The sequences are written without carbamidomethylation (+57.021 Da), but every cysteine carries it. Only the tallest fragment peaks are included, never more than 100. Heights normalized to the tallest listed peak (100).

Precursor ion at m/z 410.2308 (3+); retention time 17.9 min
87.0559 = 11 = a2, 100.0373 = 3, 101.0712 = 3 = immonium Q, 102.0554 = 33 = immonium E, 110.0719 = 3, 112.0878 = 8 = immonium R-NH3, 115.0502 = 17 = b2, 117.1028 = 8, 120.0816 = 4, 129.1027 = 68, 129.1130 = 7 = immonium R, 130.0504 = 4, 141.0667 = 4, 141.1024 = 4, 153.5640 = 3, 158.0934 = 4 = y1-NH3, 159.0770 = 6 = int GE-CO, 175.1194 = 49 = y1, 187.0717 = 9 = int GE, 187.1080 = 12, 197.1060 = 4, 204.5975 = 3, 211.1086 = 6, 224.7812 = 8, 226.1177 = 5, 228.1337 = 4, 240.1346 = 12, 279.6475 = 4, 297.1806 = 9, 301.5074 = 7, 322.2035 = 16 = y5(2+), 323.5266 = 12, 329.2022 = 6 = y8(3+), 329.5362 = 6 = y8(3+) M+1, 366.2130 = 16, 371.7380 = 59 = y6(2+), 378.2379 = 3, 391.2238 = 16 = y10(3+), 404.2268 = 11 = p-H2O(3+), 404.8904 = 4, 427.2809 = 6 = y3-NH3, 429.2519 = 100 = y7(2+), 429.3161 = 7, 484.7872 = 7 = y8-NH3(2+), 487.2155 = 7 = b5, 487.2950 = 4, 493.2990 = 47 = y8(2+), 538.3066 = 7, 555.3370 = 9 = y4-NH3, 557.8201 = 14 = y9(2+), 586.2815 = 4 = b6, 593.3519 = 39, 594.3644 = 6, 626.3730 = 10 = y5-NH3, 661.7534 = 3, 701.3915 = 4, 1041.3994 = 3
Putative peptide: GGEKDVAQIRR
Certainty: 99%
Calculated mass: 1227.6684 Da | Error: +1.8 ppm | Matched intensity: 62% | Backbone bonds with an ion: 7 of 10 | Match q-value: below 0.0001 | Order not fixed by the main ion series: A7-R10

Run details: The sample comes from Streptomyces peucetius subsp. caesius. Proteolysis was carried out with trypsin. Instrument = Q Exactive HF; fragmentation = HCD.